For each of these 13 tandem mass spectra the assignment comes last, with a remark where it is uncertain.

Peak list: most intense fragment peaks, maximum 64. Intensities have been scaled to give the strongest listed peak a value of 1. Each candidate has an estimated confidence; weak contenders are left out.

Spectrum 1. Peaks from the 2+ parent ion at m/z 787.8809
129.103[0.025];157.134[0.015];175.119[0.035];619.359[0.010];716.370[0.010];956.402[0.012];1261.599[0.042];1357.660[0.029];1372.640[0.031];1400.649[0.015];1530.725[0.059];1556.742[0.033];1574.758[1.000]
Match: ALETYNQNPLYAR and a sodium ion in place of a proton (+21.982 Da), position not fixed by the fragments, 40%
Peak identities: 175.119 is y1, 619.359 is y5, 956.402 is b8, 1400.649 is b12, 716.370 is y6-NH3, 1372.640 is y11-H2O, 157.134 is a2, 1574.758 is precursor

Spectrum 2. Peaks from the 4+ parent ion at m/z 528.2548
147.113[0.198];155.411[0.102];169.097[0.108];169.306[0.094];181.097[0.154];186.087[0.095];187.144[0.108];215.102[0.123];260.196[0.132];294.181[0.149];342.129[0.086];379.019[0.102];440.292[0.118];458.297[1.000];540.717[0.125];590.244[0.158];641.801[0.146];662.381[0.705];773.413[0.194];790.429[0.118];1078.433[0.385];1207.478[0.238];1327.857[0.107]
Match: VDATLNDVPDEIQGFPTIK plus a calcium ion in place of two protons (+37.947 Da), site not determined, 40%
Peak identities: 147.113 is y1, 260.196 is y2, 458.297 is y4, 662.381 is y6, 641.801 is y11++, 215.102 is b2, 1078.433 is b10, 1207.478 is b11, 294.181 is y5-H2O++, 773.413 is y7-NH3, 186.087 is int(QG)

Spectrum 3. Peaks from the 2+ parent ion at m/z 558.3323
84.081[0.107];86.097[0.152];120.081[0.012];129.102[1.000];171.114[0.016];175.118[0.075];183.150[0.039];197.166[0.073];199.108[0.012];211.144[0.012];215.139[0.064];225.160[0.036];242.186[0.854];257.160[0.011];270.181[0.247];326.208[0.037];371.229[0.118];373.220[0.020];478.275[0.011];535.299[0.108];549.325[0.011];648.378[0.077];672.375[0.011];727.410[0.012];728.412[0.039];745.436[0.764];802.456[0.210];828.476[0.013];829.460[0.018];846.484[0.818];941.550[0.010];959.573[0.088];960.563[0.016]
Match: (+57.02)-VITPLGGFVR, 85%
Monoisotopic mass: 1114.6499 Da; Mass error: +0.2 ppm
Peak identities: 175.118 is y1, 478.275 is y4, 535.299 is y5, 648.378 is y6, 745.436 is y7, 373.220 is y7++, 846.484 is y8, 959.573 is y9, 270.181 is b2, 371.229 is b3, 941.550 is b9, 257.160 is y2-NH3, 728.412 is y7-NH3, 828.476 is y8-H2O, 829.460 is y8-NH3, 129.102 is a1, 242.186 is a2, 549.325 is precursor-H2O++, 171.114 is int(LG), 183.150 is int(PL-CO), 199.108 is int(TP), 211.144 is int(PL), 215.139 is int(IT), 86.097 is Imm-L/I, 120.081 is Imm-F

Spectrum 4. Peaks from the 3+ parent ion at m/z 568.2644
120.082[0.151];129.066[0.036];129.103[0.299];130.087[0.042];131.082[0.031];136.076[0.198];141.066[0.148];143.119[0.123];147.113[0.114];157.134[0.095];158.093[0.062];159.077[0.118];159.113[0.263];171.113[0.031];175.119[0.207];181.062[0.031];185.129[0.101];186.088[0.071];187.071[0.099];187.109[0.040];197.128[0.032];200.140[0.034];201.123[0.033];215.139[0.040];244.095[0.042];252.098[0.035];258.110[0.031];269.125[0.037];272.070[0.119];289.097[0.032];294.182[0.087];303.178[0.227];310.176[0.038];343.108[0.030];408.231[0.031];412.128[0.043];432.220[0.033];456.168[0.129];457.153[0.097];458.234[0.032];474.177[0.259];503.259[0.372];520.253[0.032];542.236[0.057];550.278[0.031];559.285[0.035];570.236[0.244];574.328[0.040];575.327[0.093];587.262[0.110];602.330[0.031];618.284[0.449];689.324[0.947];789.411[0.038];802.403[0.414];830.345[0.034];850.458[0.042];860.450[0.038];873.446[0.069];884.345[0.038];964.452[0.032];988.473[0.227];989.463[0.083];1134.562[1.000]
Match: QC(+57.02)ANLQN(+0.98)AIADAEQR, 98%
Monoisotopic mass: 1701.7740 Da; Mass error: -1.6 ppm
Peak identities: 175.119 is y1, 303.178 is y2, 432.220 is y3, 503.259 is y4, 618.284 is y5, 689.324 is y6, 802.403 is y7, 873.446 is y8, 988.473 is y9, 289.097 is b2, 474.177 is b4, 587.262 is b5, 830.345 is b7, 158.093 is y1-NH3, 272.070 is b2-NH3, 343.108 is b3-NH3, 456.168 is b4-H2O, 457.153 is b4-NH3, 570.236 is b5-NH3, 157.134 is int(AI-CO), 159.077 is int(N(+0.98)A-CO), 185.129 is int(AI), 186.088 is int(AN), 187.071 is int(N(+0.98)A), 244.095 is int(QN(+0.98)), 258.110 is int(EQ)

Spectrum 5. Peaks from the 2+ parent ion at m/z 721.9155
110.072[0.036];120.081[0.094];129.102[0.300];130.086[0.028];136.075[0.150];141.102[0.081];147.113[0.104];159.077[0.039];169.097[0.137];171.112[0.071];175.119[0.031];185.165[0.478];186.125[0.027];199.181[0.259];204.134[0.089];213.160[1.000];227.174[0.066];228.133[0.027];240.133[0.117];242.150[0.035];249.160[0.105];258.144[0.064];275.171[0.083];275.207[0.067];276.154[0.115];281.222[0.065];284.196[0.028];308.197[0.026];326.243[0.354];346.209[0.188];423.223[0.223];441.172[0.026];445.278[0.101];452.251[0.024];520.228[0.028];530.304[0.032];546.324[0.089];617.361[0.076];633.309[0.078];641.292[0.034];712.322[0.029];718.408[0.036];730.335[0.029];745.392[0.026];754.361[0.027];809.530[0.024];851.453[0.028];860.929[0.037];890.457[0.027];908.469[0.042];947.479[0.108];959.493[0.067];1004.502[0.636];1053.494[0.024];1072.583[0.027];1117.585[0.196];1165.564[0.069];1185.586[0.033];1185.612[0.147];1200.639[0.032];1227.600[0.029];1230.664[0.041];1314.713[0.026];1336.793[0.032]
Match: KLQINLVIEDEK selected as M+1, 85%
Monoisotopic mass: 1440.8188 Da
Peak identities: 147.113 is y1, 276.154 is y2, 520.228 is y4, 633.309 is y5, 959.493 is y8, 1072.583 is y9, 1200.639 is y10, 809.530 is b7, 129.102 is y1-H2O, 130.086 is y1-NH3, 258.144 is y2-H2O

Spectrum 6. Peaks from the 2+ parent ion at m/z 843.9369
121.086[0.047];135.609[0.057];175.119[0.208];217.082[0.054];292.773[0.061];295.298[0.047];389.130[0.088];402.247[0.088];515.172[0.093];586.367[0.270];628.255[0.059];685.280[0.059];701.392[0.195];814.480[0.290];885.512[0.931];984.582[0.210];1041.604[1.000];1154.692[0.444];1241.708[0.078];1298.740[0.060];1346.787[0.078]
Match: N(+0.98)GTDGSLGVAIDAIGAVR, 90%
Monoisotopic mass: 1685.8584 Da; Mass error: +0.5 ppm
Peak identities: 175.119 is y1, 402.247 is y4, 586.367 is y6, 701.392 is y7, 814.480 is y8, 885.512 is y9, 984.582 is y10, 1041.604 is y11, 1154.692 is y12, 1241.708 is y13, 1298.740 is y14, 389.130 is b4, 515.172 is b6-H2O, 628.255 is b7-H2O, 685.280 is b8-H2O, 217.082 is int(TD)

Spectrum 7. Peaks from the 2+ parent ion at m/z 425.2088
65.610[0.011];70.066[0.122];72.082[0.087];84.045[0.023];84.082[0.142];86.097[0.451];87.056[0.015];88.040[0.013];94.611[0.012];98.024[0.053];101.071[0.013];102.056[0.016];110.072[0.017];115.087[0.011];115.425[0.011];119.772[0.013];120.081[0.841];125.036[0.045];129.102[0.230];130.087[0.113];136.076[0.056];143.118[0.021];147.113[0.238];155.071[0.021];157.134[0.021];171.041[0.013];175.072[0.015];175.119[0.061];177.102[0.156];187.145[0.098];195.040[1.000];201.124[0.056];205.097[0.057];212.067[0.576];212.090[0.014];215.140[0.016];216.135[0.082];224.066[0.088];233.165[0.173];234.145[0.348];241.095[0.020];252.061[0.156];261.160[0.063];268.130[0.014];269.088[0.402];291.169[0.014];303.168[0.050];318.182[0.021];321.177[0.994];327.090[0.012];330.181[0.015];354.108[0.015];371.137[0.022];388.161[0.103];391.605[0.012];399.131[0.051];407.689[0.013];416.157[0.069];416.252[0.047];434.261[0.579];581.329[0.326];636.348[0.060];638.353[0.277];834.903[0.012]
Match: N(-17.03)NGFISSK, 45% or NN(-17.03)GFISSK, 30%
The fragments leave the site open.
Peak identities (top candidate): 147.113 is y1, 234.145 is y2, 321.177 is y3, 434.261 is y4, 581.329 is y5, 291.169 is y5++, 638.353 is y6, 212.067 is b2, 269.088 is b3, 416.157 is b4, 129.102 is y1-H2O, 130.087 is y1-NH3, 216.135 is y2-H2O, 303.168 is y3-H2O, 416.252 is y4-H2O, 195.040 is b2-NH3, 252.061 is b3-NH3, 399.131 is b4-NH3, 241.095 is a3, 388.161 is a4, 175.072 is int(SS), 177.102 is int(GF-CO), 201.124 is int(IS), 205.097 is int(GF), 233.165 is int(FI-CO), 261.160 is int(FI), 318.182 is int(GFI), 84.082 is Imm-K-NH3, 86.097 is Imm-L/I, 87.056 is Imm-N, 120.081 is Imm-F

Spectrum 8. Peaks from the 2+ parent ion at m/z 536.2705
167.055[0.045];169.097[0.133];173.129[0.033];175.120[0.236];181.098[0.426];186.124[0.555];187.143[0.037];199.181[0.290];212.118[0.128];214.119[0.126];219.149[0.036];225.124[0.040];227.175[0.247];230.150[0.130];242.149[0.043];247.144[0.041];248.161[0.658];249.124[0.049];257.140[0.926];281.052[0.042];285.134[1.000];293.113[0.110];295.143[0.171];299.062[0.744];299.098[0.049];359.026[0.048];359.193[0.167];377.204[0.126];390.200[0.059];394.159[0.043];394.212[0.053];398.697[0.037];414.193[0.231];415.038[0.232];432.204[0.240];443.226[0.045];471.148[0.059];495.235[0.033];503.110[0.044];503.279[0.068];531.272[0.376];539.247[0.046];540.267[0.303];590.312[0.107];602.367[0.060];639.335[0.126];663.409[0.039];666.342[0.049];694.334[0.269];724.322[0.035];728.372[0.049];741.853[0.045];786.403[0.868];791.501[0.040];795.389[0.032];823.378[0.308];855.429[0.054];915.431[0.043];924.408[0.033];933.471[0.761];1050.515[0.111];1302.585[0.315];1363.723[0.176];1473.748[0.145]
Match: HFFVYETK selected as M+1, 99%
Monoisotopic mass: 1069.5233 Da
Peak identities: 248.161 is y2, 377.204 is y3, 540.267 is y4, 639.335 is y5, 786.403 is y6, 933.471 is y7, 285.134 is b2, 432.204 is b3, 531.272 is b4, 694.334 is b5, 823.378 is b6, 230.150 is y2-H2O, 359.193 is y3-H2O, 414.193 is b3-H2O, 257.140 is a2, 503.279 is a4, 666.342 is a5, 219.149 is int(FV-CO), 247.144 is int(FV), 293.113 is int(YE), 295.143 is int(FF), 394.159 is int(YET), 394.212 is int(FFV), 539.247 is int(FVYE)

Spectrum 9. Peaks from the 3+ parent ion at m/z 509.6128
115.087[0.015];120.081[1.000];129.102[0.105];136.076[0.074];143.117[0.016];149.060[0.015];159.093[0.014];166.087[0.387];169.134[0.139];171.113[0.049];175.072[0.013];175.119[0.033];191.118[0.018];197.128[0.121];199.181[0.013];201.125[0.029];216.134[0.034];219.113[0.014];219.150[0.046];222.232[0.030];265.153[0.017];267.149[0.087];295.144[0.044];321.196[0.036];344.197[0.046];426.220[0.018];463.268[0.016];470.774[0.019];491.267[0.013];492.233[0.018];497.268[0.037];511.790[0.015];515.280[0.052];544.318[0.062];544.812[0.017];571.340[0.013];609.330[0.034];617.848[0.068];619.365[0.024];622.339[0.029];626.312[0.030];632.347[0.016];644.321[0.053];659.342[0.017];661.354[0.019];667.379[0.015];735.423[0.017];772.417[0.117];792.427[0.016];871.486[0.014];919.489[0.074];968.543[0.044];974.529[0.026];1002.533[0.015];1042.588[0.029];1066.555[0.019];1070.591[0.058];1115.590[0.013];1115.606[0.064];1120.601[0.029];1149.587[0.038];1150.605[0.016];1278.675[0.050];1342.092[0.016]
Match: LGSKEEKPVFFVF, 99%
Monoisotopic mass: 1525.8181 Da; Mass error: -1.0 ppm
Peak identities: 166.087 is y1, 265.153 is y2, 171.113 is b2, 515.280 is b5, 644.321 is b6, 772.417 is b7, 968.543 is b9, 1115.606 is b10, 497.268 is b5-H2O, 626.312 is b6-H2O, 143.117 is a2, 169.134 is int(PV-CO), 197.128 is int(PV), 216.134 is int(SK), 267.149 is int(FF-CO), 295.144 is int(FF), 344.197 is int(PVF), 491.267 is int(PVFF), 120.081 is Imm-F

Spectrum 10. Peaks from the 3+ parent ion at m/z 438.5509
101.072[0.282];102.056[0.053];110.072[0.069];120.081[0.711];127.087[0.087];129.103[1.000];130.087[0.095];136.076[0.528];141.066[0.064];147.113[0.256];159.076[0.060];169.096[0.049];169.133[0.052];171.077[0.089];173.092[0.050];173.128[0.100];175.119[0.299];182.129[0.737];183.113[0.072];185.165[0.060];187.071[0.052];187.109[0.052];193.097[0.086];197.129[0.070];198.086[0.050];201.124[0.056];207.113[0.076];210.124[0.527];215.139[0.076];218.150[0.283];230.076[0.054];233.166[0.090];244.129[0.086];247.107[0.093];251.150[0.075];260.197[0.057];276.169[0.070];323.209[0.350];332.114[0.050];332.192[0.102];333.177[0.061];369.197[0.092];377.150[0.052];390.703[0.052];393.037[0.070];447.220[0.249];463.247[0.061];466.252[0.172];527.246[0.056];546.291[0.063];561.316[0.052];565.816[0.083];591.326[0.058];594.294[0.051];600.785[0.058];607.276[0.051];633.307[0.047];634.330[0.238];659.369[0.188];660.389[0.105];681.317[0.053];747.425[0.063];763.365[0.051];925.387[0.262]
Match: LFKDESFNN(+0.98)AK, 55% or LFKDESFN(+0.98)NAK, 40%
The fragments leave the site open.
Peak identities (top candidate): 147.113 is y1, 218.150 is y2, 333.177 is y3, 447.220 is y4, 594.294 is y5, 681.317 is y6, 925.387 is y8, 527.246 is y9++, 600.785 is y10++, 129.103 is y1-H2O, 130.087 is y1-NH3, 201.124 is y2-NH3, 244.129 is b4-NH3++, 233.166 is a2, 102.056 is Imm-E, 120.081 is Imm-F

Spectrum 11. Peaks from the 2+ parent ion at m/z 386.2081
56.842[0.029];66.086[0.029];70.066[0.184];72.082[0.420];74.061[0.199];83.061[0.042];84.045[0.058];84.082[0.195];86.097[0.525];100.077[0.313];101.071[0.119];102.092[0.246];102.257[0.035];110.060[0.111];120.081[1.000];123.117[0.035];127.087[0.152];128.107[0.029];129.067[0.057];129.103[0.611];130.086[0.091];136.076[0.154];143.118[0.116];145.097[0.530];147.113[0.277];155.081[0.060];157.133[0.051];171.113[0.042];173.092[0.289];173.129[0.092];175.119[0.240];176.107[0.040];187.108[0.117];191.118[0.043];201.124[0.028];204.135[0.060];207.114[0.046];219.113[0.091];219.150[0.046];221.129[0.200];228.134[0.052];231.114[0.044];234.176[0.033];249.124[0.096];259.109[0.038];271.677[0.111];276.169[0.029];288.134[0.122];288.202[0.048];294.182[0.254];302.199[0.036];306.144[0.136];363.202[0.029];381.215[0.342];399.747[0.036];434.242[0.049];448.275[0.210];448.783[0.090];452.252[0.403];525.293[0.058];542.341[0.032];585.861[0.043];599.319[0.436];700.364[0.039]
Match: ATFASFK, 90%
Monoisotopic mass: 770.3963 Da; Mass error: +6.9 ppm
Peak identities: 147.113 is y1, 294.182 is y2, 381.215 is y3, 452.252 is y4, 599.319 is y5, 700.364 is y6, 173.092 is b2, 129.103 is y1-H2O, 130.086 is y1-NH3, 276.169 is y2-H2O, 363.202 is y3-H2O, 434.242 is y4-H2O, 155.081 is b2-H2O, 145.097 is a2, 288.134 is int(FAS-H2O), 306.144 is int(FAS), 74.061 is Imm-T, 84.082 is Imm-K-NH3, 120.081 is Imm-F

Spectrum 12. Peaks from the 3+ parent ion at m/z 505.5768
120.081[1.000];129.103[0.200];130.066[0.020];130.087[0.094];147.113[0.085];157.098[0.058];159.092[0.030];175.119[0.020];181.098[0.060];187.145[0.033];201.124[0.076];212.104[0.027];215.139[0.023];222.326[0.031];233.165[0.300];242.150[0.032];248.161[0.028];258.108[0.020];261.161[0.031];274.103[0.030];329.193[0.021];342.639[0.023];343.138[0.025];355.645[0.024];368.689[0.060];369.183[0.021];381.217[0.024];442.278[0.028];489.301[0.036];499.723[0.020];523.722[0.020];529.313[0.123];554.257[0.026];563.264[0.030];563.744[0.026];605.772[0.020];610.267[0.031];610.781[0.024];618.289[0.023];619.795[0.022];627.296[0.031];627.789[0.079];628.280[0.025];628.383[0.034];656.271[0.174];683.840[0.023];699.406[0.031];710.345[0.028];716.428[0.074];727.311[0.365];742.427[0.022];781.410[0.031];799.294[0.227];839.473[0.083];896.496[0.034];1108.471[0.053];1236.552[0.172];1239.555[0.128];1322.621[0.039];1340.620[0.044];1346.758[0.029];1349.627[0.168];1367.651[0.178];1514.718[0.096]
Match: FLEQQNQVLETK, carrying a calcium ion in place of two protons (+37.947 Da) at an undetermined site, 90%
Peak identities: 147.113 is y1, 248.161 is y2, 627.296 is y5, 563.264 is y9++, 627.789 is y10++, 1367.651 is y11, 261.161 is b2, 129.103 is y1-H2O, 130.087 is y1-NH3, 369.183 is y6-H2O++, 554.257 is y9-H2O++, 1236.552 is y10-H2O, 1349.627 is y11-H2O, 233.165 is a2, 1514.718 is precursor, 258.108 is int(EQ), 120.081 is Imm-F

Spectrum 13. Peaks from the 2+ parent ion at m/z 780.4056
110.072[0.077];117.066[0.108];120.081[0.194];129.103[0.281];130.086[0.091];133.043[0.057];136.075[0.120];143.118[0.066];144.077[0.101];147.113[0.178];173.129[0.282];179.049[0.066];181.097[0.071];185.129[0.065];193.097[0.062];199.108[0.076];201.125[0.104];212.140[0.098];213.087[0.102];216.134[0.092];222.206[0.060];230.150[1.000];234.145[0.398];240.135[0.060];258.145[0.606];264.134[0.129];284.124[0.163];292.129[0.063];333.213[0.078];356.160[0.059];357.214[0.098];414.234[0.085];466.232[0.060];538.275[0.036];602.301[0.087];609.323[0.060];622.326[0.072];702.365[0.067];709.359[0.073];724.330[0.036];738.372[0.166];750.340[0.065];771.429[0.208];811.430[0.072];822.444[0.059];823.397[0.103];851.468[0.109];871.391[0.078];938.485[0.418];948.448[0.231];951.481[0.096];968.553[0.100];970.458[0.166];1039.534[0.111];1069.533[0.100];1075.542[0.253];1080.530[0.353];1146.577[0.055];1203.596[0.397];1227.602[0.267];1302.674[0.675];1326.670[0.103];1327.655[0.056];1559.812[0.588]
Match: (+57.02)-SIVGAHSIEEFVSK, 45%
Peak identities: 147.113 is y1, 234.145 is y2, 333.213 is y3, 609.323 is y5, 738.372 is y6, 938.485 is y8, 1075.542 is y9, 538.275 is y9++, 1146.577 is y10, 1203.596 is y11, 602.301 is y11++, 1302.674 is y12, 258.145 is b2, 357.214 is b3, 414.234 is b4, 622.326 is b6, 709.359 is b7, 822.444 is b8, 951.481 is b9, 1080.530 is b10, 1227.602 is b11, 1326.670 is b12, 129.103 is y1-H2O, 130.086 is y1-NH3, 216.134 is y2-H2O, 240.135 is b2-H2O, 117.066 is a1, 230.150 is a2, 1559.812 is precursor, 173.129 is int(SI-CO), 201.125 is int(SI), 110.072 is Imm-H, 120.081 is Imm-F

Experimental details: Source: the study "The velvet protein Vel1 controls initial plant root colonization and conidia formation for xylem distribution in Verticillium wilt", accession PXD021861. The material is from Verticillium dahliae JR2. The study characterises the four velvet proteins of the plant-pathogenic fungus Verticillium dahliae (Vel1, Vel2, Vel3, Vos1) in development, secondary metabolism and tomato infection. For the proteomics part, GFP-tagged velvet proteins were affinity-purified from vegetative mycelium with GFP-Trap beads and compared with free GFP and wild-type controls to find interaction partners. The digest was prepared with trypsin. Measured on Q Exactive HF. Peaks come from MaxQuant's processed lists, in which most multiply charged fragments are given as 1+.